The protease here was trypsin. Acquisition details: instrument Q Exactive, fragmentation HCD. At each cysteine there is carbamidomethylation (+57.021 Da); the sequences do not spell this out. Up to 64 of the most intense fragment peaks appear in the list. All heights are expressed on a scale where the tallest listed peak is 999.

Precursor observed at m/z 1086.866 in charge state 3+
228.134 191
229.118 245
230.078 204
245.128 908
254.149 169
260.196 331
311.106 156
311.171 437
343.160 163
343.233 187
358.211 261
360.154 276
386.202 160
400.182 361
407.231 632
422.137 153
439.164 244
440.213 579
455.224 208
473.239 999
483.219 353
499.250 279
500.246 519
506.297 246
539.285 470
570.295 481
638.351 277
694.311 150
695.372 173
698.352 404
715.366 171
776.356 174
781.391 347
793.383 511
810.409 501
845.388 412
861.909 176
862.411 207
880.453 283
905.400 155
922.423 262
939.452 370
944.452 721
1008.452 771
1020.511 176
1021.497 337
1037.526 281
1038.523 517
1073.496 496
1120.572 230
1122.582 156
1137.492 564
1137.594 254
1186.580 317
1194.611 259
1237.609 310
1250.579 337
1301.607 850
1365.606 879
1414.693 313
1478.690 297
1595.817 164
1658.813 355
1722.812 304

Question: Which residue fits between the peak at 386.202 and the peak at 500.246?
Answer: For a gap of 114.044, the match is asparagine (N), with residue mass 114.043.

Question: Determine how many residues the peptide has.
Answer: Number of residues: 28.

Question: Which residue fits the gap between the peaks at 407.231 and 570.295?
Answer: The interval measures 163.064 and matches tyrosine (Y), residue mass 163.063.

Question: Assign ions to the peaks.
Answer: DPFI internal at 473.239, PF internal at 245.128, y10 at 1365.606, y10-64 at 1301.607, y7 at 1008.452, y7-64 at 944.452, y3 at 407.231, PNVE internal at 440.213, y8 at 1137.492, b5 at 500.246, b10 at 1038.523, b8-17 at 793.383, b8 at 810.409, y8-64 at 1073.496, y4 at 570.295, PNVEV internal at 539.285, PNV internal at 311.171, y6 at 845.388, y5 at 698.352, b9 at 939.452, GIND internal at 400.182, y13-64 at 1658.813, b5-17 at 483.219, y6-64 at 781.391, b10-17 at 1021.497, y9 at 1250.579, y2 at 260.196, y9-64 at 1186.580, y11-64 at 1414.693, y13 at 1722.812, y11 at 1478.690, PNVEVV internal at 638.351, DPF internal at 360.154, b9-17 at 922.423, PFI internal at 358.211, b12 at 1194.611, b11 at 1137.594, y4-64 at 506.297, VE internal at 229.118, YM[Oxidation]Q internal at 439.164, b11-17 at 1120.572, y13^2+i at 862.411, ND internal at 230.078, LN internal at 228.134, y3-64 at 343.233, y13^2 at 861.909, b10-18 at 1020.511, PFIDLE internal at 715.366, b3-18 at 254.149, NVE internal at 343.160, b4 at 386.202, YM[Oxidation] internal at 311.106, b7-17 at 694.311

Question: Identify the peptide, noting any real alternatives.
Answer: ASLNNPNVEVVGINDPFIDLEYM[Oxidation]QYM[Oxidation]LK
Confidence: very high